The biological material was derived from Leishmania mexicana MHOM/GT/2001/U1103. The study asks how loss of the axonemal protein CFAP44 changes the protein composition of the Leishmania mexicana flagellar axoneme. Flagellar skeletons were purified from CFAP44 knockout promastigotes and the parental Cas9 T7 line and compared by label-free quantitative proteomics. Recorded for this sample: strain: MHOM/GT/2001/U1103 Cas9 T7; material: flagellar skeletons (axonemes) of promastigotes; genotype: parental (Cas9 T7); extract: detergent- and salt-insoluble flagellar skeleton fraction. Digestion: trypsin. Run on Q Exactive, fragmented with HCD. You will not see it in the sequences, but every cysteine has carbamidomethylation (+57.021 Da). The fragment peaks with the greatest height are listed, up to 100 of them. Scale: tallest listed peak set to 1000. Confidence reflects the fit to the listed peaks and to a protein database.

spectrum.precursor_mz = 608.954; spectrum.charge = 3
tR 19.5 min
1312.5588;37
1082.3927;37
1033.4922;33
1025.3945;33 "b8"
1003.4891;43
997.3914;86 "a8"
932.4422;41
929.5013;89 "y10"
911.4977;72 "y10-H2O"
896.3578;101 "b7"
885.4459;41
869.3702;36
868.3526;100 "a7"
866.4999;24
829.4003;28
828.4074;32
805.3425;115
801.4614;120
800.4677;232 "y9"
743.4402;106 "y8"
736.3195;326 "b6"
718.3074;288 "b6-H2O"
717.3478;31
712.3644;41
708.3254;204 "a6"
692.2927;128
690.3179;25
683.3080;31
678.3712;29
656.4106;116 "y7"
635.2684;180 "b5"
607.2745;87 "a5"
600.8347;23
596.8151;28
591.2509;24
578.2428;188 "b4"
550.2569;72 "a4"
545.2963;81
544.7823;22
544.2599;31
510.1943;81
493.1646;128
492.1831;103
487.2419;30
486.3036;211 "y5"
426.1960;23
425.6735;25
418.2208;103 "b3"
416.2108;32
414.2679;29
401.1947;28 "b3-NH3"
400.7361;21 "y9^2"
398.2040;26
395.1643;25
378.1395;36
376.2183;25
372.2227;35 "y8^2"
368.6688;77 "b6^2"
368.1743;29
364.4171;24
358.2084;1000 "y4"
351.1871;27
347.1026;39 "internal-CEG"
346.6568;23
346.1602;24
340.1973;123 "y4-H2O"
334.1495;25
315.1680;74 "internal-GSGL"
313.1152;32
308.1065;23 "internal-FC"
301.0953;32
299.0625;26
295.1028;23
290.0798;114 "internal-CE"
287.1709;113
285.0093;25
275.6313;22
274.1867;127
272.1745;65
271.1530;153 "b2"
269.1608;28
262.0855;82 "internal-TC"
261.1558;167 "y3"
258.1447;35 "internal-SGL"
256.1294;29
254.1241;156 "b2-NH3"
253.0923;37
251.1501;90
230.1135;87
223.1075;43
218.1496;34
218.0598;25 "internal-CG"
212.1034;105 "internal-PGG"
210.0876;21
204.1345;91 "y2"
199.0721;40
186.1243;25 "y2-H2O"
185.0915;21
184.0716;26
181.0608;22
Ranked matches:
1. NRFCGTCEGSGLKPGGK: 99%
Chemical formula: C74H121N25O25S2 | Intensity explained: 64% | Bond coverage: 13 of 16 | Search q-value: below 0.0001 | Protein match: DnaJ protein (LMXM_21_0490, E9AV16) | Residues: 135-151 | Protein's organism: Leishmania mexicana